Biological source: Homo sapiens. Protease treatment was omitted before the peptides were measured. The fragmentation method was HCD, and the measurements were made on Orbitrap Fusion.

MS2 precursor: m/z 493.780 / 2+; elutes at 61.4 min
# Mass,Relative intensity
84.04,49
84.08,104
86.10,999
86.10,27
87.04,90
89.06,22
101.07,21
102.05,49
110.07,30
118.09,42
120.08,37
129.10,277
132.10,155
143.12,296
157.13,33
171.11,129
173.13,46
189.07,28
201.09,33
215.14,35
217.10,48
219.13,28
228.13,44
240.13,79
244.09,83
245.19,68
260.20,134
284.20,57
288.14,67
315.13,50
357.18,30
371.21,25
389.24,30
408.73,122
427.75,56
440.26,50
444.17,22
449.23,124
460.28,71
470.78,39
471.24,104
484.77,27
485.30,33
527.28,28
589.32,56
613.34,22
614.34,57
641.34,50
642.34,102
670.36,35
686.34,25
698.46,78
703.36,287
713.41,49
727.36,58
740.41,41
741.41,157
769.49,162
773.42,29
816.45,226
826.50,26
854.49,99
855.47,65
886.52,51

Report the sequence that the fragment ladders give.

A neutral mass of 985.545 Da follows from the precursor at m/z 493.780 with charge 2+.

y ladder, starting at 19.018 for water plus a proton, read from the C-terminus:
y1 132.10: +113.08 = L/I
y2 260.20: +128.10 = K
y3 389.24: +129.04 = E
y4 460.28: +71.04 = A
y5 589.32: +129.04 = E
y6 703.36: +114.04 = N
y7 816.45: +113.09 = L/I
Gap from the last y ion to MH+: 170.10 = maybe A + V, or G + L/I; order not shown

b series, read from the N-terminus, beginning at a proton (1.007):
b2 171.11: +170.10 = maybe A + V, or G + L/I; order not shown
b3 284.20: +113.09 = L/I
b5 527.28: +243.08 = maybe D + Q, or E + N; order not shown
b7 727.36: +200.08 = maybe A + E, or C + P; order not shown
Interval from the last b ion to the full peptide (MH+ less H2O): 241.18 = maybe K + L/I; order not shown

Result: <gap 170.10>LNEAEKL, incomplete where a mass is shown. Read L as L or I.

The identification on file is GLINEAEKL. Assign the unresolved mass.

170.10 = GL (calculated 170.106)
The peptide's calculated mass is 985.544 Da.

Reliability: almost certain, 99%
Peak identities: 132.10 -> y1+, 260.20 -> y2+, 389.24 -> y3+, 460.28 -> y4+, 589.32 -> y5+, 703.36 -> y6+, 816.45 -> y7+, 408.73 -> y7++, 171.11 -> b2+, 284.20 -> b3+, 527.28 -> b5+, 727.36 -> b7+, 686.34 -> y6-NH3+, 143.12 -> a2+, 484.77 -> p-H2O++, 201.09 -> internal EA, 228.13 -> internal IN, 244.09 -> internal NE, 315.13 -> internal NEA, 357.18 -> internal INE, 444.17 -> internal NEAE, 84.04 -> imm(E-H2O), 84.08 -> imm(K-NH3), 86.10 -> imm(L/I), 102.05 -> imm(E)